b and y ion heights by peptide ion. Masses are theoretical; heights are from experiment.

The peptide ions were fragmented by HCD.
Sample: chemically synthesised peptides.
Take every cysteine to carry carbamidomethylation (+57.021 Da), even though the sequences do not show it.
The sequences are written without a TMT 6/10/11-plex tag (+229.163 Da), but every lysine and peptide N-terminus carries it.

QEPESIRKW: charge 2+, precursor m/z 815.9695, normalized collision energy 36
  1144.668 100% [y7]
  487.271 58% [b2]
  358.229 44% [b1]
  1273.710 29% [y8]
  572.837 27% [y7++]
  918.572 27% [y5]
  562.355 22% [y2]
  713.367 15% [b4]
  913.483 11% [b6]
  1069.584 10% [b7]
  718.456 9% [y3]
  800.399 8% [b5]
  535.296 6% [b7++]

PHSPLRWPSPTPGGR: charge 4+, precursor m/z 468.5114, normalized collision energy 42
  386.215 100% [y4]
  232.645 33% [b2++]
  459.280 27% [b6++]
  289.162 25% [y3]
  464.282 25% [b2]
  175.119 22% [y1]
  276.161 16% [b3++]
  193.611 14% [y4++]
  584.315 12% [y6]
  644.362 11% [b9++]
  551.314 9% [b3]
  660.862 9% [y12++]
  552.319 8% [b7++]
  487.262 7% [y5]
  768.400 6% [y8]
  232.140 5% [y2]
  327.223 4% [b1]
  566.309 4% [b14+++]
  306.522 3% [b6+++]
  600.846 3% [b8++]
  954.479 3% [y9]
  324.687 2% [b4++]
  381.229 2% [b5++]
  671.347 2% [y7]
  704.378 2% [y13++]
  761.451 2% [b5]
  368.549 1% [b7+++]
  440.911 1% [y12+++]
  555.794 1% [y10++]

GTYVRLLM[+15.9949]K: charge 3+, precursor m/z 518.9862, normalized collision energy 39
  551.303 100% [b3]
  502.828 99% [y6++]
  403.740 83% [b5++]
  376.276 70% [y1]
  523.311 54% [y2]
  650.371 33% [b4]
  388.239 27% [b2]
  636.395 16% [y3]
  516.824 14% [b7++]
  287.192 10% [b1]
  262.159 7% [y2++]
  590.341 7% [b8++]
  318.701 6% [y3++]
  749.479 6% [y4]
  584.360 4% [y7++]
  634.884 4% [y8++]